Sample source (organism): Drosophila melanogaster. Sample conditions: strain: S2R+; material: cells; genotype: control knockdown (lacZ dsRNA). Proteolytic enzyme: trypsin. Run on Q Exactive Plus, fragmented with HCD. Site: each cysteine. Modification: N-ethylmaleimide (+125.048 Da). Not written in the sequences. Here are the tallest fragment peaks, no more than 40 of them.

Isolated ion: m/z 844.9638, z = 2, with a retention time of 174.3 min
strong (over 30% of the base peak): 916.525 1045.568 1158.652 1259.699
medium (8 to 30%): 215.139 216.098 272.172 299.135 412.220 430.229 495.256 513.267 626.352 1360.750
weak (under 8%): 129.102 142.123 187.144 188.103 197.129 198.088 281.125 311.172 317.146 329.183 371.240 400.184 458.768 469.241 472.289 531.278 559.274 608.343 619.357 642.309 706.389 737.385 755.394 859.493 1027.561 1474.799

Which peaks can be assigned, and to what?
187.14 a(2); 188.10 internal-TN-CO; 197.13 b(2)-H2O; 198.09 internal-TN-H2O; 215.14 b(2); 216.10 internal-TN; 272.17 y(2); 299.14 internal-TNT-H2O; 311.17 b(3)-H2O; 317.15 internal-TNT; 329.18 b(3); 371.24 y(3); 412.22 b(4)-H2O; 430.23 b(4); 458.77 y(8)(2+); 472.29 y(4); 513.27 b(5)-H2O; 531.28 b(5); 619.36 y(5); 626.35 b(6)-H2O; 706.39 y(6); 755.39 b(7)-H2O; 916.53 y(8); 1027.56 y(9)-H2O; 1045.57 y(9); 1158.65 y(10); 1259.70 y(11); 1360.75 y(12); 1474.80 y(13)

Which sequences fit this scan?
LTNTTIEPLSFTVPR
Assignment confidence: 0.99
Next best: none close